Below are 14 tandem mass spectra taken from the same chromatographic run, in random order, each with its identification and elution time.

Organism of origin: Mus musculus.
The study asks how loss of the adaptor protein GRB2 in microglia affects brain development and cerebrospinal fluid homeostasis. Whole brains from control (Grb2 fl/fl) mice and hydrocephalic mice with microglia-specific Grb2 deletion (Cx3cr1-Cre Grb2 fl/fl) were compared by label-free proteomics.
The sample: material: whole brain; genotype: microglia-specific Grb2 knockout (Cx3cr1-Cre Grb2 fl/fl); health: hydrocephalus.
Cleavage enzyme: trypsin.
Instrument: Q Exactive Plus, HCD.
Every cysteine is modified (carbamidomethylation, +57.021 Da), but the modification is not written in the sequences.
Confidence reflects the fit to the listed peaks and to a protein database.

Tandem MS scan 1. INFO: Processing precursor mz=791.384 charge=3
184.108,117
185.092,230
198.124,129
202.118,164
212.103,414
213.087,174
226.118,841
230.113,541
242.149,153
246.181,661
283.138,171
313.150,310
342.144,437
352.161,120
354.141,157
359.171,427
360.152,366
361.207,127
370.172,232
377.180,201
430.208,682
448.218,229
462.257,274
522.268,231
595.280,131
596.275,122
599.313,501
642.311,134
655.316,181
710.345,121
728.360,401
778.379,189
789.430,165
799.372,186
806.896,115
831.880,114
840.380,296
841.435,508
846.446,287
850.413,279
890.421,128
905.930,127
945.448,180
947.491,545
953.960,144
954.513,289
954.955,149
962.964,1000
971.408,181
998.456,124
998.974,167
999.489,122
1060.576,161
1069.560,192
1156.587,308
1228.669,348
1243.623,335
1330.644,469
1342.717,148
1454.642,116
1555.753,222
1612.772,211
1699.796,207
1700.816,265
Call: QTFAPQSGPQSSSDILEHTDVK
Estimated probability: 99%
Identified fragments: 246.18 -> y2, 361.21 -> y3, 462.26 -> y4, 599.31 -> y5, 728.36 -> y6, 841.44 -> y7, 954.51 -> y8, 1069.56 -> y9, 1156.59 -> y10, 1243.62 -> y11, 1330.64 -> y12, 1555.75 -> y14, 778.38 -> y14^2+, 1612.77 -> y15, 806.90 -> y15^2+, 1699.80 -> y16, 850.41 -> y16^2+, 962.96 -> y18^2+, 230.11 -> b2, 377.18 -> b3, 448.22 -> b4, 710.35 -> y6-18, 905.93 -> y17-17^2+, 953.96 -> y18-18^2+, 212.10 -> b2-18, 213.09 -> b2-17, 359.17 -> b3-18, 360.15 -> b3-17, 430.21 -> b4-18, 655.32 -> b6-18, 799.37 -> b8-18, 202.12 -> a2, 198.12 -> int. PQ-28, 226.12 -> int. PQ, 283.14 -> int. GPQ, 313.15 -> int. PQS, 354.14 -> int. HTD, 370.17 -> int. PQSG, 595.28 -> int. PQSGPQ
RT: 78.8 min

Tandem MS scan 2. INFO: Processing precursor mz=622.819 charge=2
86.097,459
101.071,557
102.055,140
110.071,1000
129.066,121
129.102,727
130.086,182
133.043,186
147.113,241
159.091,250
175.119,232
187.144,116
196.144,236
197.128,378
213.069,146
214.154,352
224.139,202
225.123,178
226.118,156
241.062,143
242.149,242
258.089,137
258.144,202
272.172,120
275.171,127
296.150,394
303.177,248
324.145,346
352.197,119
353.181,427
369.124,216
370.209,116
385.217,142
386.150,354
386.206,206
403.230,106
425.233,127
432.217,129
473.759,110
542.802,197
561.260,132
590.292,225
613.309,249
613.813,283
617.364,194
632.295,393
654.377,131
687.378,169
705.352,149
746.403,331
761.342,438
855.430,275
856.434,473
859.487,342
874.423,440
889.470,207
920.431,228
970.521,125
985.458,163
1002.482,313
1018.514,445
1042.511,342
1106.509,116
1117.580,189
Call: CPQLETLQQK
Estimated probability: 99%
Identified fragments: 147.11 -> y1, 275.17 -> y2, 403.23 -> y3, 617.36 -> y5, 746.40 -> y6, 859.49 -> y7, 542.80 -> y9^2+, 258.09 -> b2, 386.15 -> b3, 129.10 -> y1-18, 130.09 -> y1-17, 258.14 -> y2-17, 385.22 -> y3-18, 386.21 -> y3-17, 970.52 -> y8-17, 369.12 -> b3-17, 133.04 -> a1, 613.81 -> precursor-18^2+, 86.10 -> L/I immonium, 101.07 -> Q immonium, 102.06 -> E immonium
Looks chimeric with: QLQLEAEEQR (2+), giving 175.12 -> y1, 242.15 -> b2, 303.18 -> y2, 370.21 -> b3, 432.22 -> y3, 561.26 -> y4, 632.30 -> y5, 761.34 -> y6, 874.42 -> y7, 1002.48 -> y8
RT: 43.9 min

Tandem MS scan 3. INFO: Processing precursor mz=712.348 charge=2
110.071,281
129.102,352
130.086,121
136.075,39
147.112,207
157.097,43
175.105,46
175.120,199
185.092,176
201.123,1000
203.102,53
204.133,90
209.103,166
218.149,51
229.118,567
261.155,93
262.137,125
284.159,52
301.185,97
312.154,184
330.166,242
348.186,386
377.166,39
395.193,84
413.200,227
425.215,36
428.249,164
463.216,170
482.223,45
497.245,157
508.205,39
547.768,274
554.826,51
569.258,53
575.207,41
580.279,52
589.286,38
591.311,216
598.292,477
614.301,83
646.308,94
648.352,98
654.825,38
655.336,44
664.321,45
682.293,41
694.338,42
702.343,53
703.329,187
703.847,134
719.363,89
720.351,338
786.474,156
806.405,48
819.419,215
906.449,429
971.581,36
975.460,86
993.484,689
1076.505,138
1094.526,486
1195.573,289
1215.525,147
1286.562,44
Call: DLTTSSVEKDSGGK
Estimated probability: 99%
Identified fragments: 147.11 -> y1, 204.13 -> y2, 261.16 -> y3, 348.19 -> y4, 463.22 -> y5, 591.31 -> y6, 720.35 -> y7, 819.42 -> y8, 906.45 -> y9, 993.48 -> y10, 497.25 -> y10^2+, 1094.53 -> y11, 547.77 -> y11^2+, 1195.57 -> y12, 598.29 -> y12^2+, 229.12 -> b2, 330.17 -> b3, 1076.51 -> b10, 129.10 -> y1-18, 130.09 -> y1-17, 702.34 -> y7-18, 703.33 -> y7-17, 589.29 -> y12-18^2+, 312.15 -> b3-18, 413.20 -> b4-18, 201.12 -> a2, 175.11 -> int. TT-28, 185.09 -> int. TT-18, 203.10 -> int. TT, 377.17 -> int. TTSS
RT: 28.4 min

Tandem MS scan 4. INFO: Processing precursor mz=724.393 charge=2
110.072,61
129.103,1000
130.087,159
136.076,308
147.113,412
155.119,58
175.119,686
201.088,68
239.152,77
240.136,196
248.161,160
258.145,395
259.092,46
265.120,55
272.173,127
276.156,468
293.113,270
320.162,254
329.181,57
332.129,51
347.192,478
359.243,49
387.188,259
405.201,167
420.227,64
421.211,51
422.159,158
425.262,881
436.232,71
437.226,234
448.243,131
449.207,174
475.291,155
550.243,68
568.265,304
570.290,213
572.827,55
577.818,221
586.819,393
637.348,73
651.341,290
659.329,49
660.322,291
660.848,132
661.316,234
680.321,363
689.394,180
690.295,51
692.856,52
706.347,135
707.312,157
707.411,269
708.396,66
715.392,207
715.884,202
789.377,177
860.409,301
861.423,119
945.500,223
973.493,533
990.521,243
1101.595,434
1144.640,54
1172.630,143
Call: VRTESSEALKAEK
Estimated probability: 99%
Identified fragments: 147.11 -> y1, 276.16 -> y2, 347.19 -> y3, 475.29 -> y4, 789.38 -> b7, 860.41 -> b8, 973.49 -> b9, 1101.60 -> b10, 1172.63 -> b11, 586.82 -> b11^2+, 651.34 -> b12^2+, 129.10 -> y1-18, 130.09 -> y1-17, 258.15 -> y2-18, 329.18 -> y3-18, 945.50 -> y9-17, 239.15 -> b2-17, 577.82 -> b11-18^2+, 1144.64 -> a11, 715.39 -> precursor-18^2+, 715.88 -> precursor-17^2+, 201.09 -> int. EA
RT: 19.8 min

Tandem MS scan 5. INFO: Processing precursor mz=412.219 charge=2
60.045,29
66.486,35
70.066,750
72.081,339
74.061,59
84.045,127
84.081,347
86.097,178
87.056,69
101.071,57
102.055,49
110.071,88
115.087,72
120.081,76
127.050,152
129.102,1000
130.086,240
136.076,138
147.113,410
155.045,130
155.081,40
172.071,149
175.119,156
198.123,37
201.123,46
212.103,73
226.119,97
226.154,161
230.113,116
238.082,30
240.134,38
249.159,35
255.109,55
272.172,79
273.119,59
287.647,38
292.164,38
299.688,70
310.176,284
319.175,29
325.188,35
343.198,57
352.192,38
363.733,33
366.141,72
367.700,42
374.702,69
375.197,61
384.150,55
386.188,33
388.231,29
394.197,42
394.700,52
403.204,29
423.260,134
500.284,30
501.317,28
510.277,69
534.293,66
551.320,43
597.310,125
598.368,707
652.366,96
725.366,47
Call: GNTQIYK
Estimated probability: 99%
Identified fragments: 147.11 -> y1, 310.18 -> y2, 423.26 -> y3, 551.32 -> y4, 652.37 -> y5, 172.07 -> b2, 273.12 -> b3, 129.10 -> y1-18, 130.09 -> y1-17, 292.16 -> y2-18, 534.29 -> y4-17, 374.70 -> y6-18^2+, 375.20 -> y6-17^2+, 155.05 -> b2-17, 255.11 -> b3-18, 384.15 -> b4-17, 325.19 -> int. TQI-18, 343.20 -> int. TQI, 74.06 -> T immonium, 84.05 -> Q-17 immonium, 84.08 -> K-17 immonium, 86.10 -> L/I immonium, 87.06 -> N immonium, 101.07 -> Q immonium, 136.08 -> Y immonium
RT: 21.3 min

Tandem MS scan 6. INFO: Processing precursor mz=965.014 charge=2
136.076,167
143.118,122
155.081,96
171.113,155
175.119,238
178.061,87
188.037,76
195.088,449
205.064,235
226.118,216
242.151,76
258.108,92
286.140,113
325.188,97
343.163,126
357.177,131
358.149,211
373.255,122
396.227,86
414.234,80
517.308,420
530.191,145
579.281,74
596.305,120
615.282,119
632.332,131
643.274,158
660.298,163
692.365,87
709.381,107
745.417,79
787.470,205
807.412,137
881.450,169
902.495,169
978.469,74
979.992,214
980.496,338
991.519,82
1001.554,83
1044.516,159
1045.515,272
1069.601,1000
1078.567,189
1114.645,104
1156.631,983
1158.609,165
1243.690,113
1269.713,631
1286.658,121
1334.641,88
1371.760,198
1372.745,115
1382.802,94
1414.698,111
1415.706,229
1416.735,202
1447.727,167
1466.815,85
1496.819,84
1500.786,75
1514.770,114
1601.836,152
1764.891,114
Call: GM(ox)IDNLLSPNLIDGALTR
Estimated probability: 99%
Identified fragments: 175.12 -> y1, 517.31 -> y5, 632.33 -> y6, 745.42 -> y7, 1069.60 -> y10, 1156.63 -> y11, 1269.71 -> y12, 1382.80 -> y13, 205.06 -> b2, 660.30 -> b6, 530.19 -> b5-17, 596.31 -> b6-64, 643.27 -> b6-17, 242.15 -> int. GAL, 286.14 -> int. IDG, 325.19 -> int. PNL, 343.16 -> int. IDN, 357.18 -> int. IDGA
RT: 145.1 min

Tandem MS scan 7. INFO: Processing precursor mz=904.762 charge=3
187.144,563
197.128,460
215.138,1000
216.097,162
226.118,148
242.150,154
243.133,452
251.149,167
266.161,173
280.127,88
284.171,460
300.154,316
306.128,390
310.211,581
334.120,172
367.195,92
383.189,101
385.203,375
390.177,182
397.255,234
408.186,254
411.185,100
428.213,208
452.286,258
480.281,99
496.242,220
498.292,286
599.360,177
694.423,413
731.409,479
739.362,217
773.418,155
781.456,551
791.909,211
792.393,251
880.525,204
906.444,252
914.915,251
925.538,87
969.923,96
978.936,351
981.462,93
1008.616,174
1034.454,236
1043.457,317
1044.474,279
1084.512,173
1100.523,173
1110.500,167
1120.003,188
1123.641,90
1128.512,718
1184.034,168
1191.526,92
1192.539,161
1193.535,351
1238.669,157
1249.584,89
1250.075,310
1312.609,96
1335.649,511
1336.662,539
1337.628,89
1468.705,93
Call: LTLEGLEEDEDDDDDKVSPTVLHK
Estimated probability: 99%
Identified fragments: 284.17 -> y2, 397.26 -> y3, 694.42 -> y6, 781.46 -> y7, 880.53 -> y8, 1008.62 -> y9, 1123.64 -> y10, 1238.67 -> y11, 978.94 -> y17^2+, 1043.46 -> y18^2+, 1128.51 -> y20^2+, 1249.58 -> y22^2+, 215.14 -> b2, 266.16 -> y2-18, 1336.66 -> y12-17, 969.92 -> y17-18^2+, 1034.45 -> y18-18^2+, 1120.00 -> y20-17^2+, 1184.03 -> y21-18^2+, 197.13 -> b2-18, 310.21 -> b3-18, 187.14 -> a2, 243.13 -> int. LE, 251.15 -> int. LH, 300.15 -> int. LEG
RT: 95.9 min

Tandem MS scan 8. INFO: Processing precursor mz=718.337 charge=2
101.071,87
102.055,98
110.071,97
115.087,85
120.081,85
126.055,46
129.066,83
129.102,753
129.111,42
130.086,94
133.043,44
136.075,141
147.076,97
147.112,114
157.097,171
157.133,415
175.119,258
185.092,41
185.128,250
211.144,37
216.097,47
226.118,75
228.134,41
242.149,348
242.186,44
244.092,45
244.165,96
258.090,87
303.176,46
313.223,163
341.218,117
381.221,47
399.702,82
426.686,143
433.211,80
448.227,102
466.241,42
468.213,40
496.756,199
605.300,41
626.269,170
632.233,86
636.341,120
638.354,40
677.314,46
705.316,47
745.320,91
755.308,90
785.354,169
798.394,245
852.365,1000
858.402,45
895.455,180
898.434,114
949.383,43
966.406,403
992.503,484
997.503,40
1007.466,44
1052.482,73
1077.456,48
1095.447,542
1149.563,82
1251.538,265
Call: ALGVENPECYQR
Estimated probability: 99%
Identified fragments: 175.12 -> y1, 303.18 -> y2, 466.24 -> y3, 626.27 -> y4, 755.31 -> y5, 852.37 -> y6, 426.69 -> y6^2+, 966.41 -> y7, 1095.45 -> y8, 1251.54 -> y10, 185.13 -> b2, 242.15 -> b3, 341.22 -> b4, 448.23 -> y3-18, 949.38 -> y7-17, 157.13 -> a2, 313.22 -> a4, 129.10 -> int. GV-28, 157.10 -> int. GV, 216.10 -> int. EN-28, 244.09 -> int. EN, 101.07 -> Q immonium, 102.06 -> E immonium, 133.04 -> C(cam) immonium, 136.08 -> Y immonium
RT: 55.3 min

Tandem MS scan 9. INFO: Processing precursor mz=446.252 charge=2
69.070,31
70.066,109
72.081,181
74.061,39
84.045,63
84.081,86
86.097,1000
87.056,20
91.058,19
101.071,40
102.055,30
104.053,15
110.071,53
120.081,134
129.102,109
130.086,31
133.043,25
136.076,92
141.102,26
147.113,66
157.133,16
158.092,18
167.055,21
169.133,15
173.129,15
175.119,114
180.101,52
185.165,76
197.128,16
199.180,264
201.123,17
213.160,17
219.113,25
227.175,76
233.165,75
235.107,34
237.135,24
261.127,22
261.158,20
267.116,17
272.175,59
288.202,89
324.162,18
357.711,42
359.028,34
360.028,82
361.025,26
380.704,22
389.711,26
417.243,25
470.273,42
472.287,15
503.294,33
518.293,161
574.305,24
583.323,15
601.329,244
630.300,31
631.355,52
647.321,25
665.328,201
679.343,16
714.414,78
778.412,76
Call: ILM(ox)TELR
Estimated probability: 99%
Identified fragments: 175.12 -> y1, 288.20 -> y2, 417.24 -> y3, 518.29 -> y4, 665.33 -> y5, 778.41 -> y6, 389.71 -> y6^2+, 227.18 -> b2, 158.09 -> y1-17, 601.33 -> y5-64, 647.32 -> y5-18, 324.16 -> y5-18^2+, 714.41 -> y6-64, 357.71 -> y6-64^2+, 380.70 -> y6-18^2+, 199.18 -> a2, 261.13 -> int. LM(ox), 74.06 -> T immonium, 84.05 -> E-18 immonium, 86.10 -> L/I immonium, 102.06 -> E immonium, 104.05 -> M immonium
RT: 45.8 min

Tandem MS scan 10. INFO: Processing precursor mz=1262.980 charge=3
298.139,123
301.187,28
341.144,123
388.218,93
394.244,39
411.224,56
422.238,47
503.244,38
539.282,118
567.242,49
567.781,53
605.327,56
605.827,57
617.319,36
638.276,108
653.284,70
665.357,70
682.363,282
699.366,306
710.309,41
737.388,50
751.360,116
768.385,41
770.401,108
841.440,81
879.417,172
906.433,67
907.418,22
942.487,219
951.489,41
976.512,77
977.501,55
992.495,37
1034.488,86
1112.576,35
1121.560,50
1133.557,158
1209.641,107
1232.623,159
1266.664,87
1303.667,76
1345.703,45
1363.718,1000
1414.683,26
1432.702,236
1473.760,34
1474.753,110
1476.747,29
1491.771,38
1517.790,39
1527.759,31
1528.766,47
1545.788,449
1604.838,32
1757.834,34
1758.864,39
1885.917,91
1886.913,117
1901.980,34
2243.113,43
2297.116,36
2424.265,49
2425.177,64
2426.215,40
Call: HSEEGLGPVQVVAEIPDQPEALQPGPGITAAPVDSGPK
Estimated probability: 99%
Identified fragments: 301.19 -> y3, 388.22 -> y4, 503.24 -> y5, 699.37 -> y7, 770.40 -> y8, 841.44 -> y9, 942.49 -> y10, 1209.64 -> y13, 605.33 -> y13^2+, 1266.66 -> y14, 1363.72 -> y15, 682.36 -> y15^2+, 1491.77 -> y16, 1901.98 -> y20, 1121.56 -> y23^2+, 653.28 -> b6, 710.31 -> b7, 906.43 -> b9, 1034.49 -> b10, 1133.56 -> b11, 1232.62 -> b12, 1303.67 -> b13, 1432.70 -> b14, 1545.79 -> b15, 1885.92 -> b18, 1345.70 -> y15-18, 1474.75 -> y16-17, 737.39 -> y16-18^2+, 1414.68 -> b14-18, 1528.77 -> b15-17, 1517.79 -> a15, 298.14 -> int. PEA, 341.14 -> int. PDQ, 411.22 -> int. AEIP, 422.24 -> int. PGPGI, 539.28 -> int. PEALQ, 567.24 -> int. PDQPE, 638.28 -> int. PDQPEA, 605.83 -> y13^2+ iso1, 1886.91 -> b18 iso1
RT: 132.3 min

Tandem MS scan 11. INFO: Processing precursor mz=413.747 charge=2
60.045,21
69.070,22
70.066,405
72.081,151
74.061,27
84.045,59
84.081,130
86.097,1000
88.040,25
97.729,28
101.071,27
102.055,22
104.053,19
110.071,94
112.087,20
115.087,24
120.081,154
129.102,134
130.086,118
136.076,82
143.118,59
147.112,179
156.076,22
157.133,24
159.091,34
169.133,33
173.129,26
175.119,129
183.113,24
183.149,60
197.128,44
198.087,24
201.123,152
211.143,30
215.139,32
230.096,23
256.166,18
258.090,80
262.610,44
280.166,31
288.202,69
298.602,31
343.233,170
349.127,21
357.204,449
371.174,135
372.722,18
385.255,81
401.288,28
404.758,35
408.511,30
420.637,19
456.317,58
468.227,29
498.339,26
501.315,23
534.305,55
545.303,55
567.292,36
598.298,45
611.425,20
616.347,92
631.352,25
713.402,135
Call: LPCLPVK
Estimated probability: 99%
Identified fragments: 147.11 -> y1, 343.23 -> y3, 456.32 -> y4, 616.35 -> y5, 713.40 -> y6, 357.20 -> y6^2+, 211.14 -> b2, 371.17 -> b3, 129.10 -> y1-18, 130.09 -> y1-17, 183.15 -> a2, 169.13 -> int. PV-28, 197.13 -> int. PV, 230.10 -> int. PC-28, 258.09 -> int. PC, 468.23 -> int. PCLP, 567.29 -> int. PCLPV, 70.07 -> P immonium, 72.08 -> V immonium, 84.08 -> K-17 immonium, 86.10 -> L/I immonium
RT: 71.7 min

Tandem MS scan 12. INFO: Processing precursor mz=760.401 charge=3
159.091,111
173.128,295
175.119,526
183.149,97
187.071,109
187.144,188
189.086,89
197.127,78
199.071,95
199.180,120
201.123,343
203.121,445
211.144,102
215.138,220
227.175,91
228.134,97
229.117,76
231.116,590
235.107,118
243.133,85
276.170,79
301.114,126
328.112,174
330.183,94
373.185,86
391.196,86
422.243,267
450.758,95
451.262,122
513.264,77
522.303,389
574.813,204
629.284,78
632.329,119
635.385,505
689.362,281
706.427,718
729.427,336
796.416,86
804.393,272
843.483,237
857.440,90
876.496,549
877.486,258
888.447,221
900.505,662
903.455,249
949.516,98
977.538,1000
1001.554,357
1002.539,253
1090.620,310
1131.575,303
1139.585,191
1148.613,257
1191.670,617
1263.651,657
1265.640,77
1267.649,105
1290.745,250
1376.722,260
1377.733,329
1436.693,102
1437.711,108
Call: KFDLGQDVIDFTGHALALYR
Estimated probability: 99%
Identified fragments: 175.12 -> y1, 451.26 -> y3, 522.30 -> y4, 635.39 -> y5, 706.43 -> y6, 843.48 -> y7, 422.24 -> y7^2+, 900.51 -> y8, 450.76 -> y8^2+, 1001.55 -> y9, 1148.61 -> y10, 574.81 -> y10^2+, 1263.65 -> y11, 632.33 -> y11^2+, 1376.72 -> y12, 888.45 -> y16^2+, 276.17 -> b2, 391.20 -> b3, 689.36 -> b6, 804.39 -> b7, 903.46 -> b8, 1131.58 -> b10, 1436.69 -> b13, 373.19 -> b3-18, 201.12 -> int. DL-28, 229.12 -> int. DL, 301.11 -> int. GQD, 1377.73 -> y12 iso1
RT: 164.3 min

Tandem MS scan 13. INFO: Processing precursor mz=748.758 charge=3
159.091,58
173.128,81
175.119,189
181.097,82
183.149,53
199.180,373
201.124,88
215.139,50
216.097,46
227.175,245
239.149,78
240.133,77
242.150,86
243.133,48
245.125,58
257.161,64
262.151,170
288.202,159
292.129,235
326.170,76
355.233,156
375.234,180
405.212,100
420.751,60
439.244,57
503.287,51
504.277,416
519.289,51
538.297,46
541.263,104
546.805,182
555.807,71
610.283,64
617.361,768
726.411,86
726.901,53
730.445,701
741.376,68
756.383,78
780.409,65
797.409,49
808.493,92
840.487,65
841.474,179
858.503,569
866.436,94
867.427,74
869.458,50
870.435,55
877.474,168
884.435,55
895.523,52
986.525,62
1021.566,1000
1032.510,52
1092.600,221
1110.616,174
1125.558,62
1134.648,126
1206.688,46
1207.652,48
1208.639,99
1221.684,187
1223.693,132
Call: LLQKPLDSQSIYQLIEISR
Estimated probability: 99%
Identified fragments: 175.12 -> y1, 262.15 -> y2, 375.23 -> y3, 504.28 -> y4, 617.36 -> y5, 730.45 -> y6, 858.50 -> y7, 1021.57 -> y8, 1134.65 -> y9, 1221.68 -> y10, 227.18 -> b2, 355.23 -> b3, 808.49 -> b7, 895.52 -> b8, 1110.62 -> b10, 555.81 -> b10^2+, 1223.69 -> b11, 245.13 -> y2-17, 840.49 -> y7-18, 841.47 -> y7-17, 420.75 -> y7-18^2+, 503.29 -> b9-18^2+, 1092.60 -> b10-18, 546.81 -> b10-18^2+, 199.18 -> a2, 173.13 -> int. SI-28, 201.12 -> int. SI, 215.14 -> int. IE-28, 216.10 -> int. SQ, 242.15 -> int. LQ, 243.13 -> int. IE, 257.16 -> int. QK, 292.13 -> int. YQ, 326.17 -> int. PLD, 405.21 -> int. IYQ, 541.26 -> int. PLDSQ
RT: 139.4 min

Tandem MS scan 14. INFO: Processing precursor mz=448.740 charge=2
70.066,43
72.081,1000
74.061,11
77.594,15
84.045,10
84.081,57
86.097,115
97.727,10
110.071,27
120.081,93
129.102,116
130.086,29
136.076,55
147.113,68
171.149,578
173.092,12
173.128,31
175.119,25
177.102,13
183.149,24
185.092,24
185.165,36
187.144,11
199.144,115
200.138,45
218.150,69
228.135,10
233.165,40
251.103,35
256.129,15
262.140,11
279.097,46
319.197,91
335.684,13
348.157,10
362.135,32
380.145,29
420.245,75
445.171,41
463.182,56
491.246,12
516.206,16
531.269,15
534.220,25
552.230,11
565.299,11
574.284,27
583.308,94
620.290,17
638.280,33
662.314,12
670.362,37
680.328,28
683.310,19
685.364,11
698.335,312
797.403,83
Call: VVDYTTAK
Estimated probability: 99%
Identified fragments: 147.11 -> y1, 218.15 -> y2, 319.20 -> y3, 420.25 -> y4, 583.31 -> y5, 698.34 -> y6, 797.40 -> y7, 199.14 -> b2, 129.10 -> y1-18, 130.09 -> y1-17, 200.14 -> y2-18, 565.30 -> y5-18, 680.33 -> y6-18, 171.15 -> a2, 173.09 -> int. TA, 251.10 -> int. DY-28, 279.10 -> int. DY, 362.14 -> int. DYT-18, 380.15 -> int. DYT, 72.08 -> V immonium, 74.06 -> T immonium, 84.08 -> K-17 immonium, 136.08 -> Y immonium
RT: 23.9 min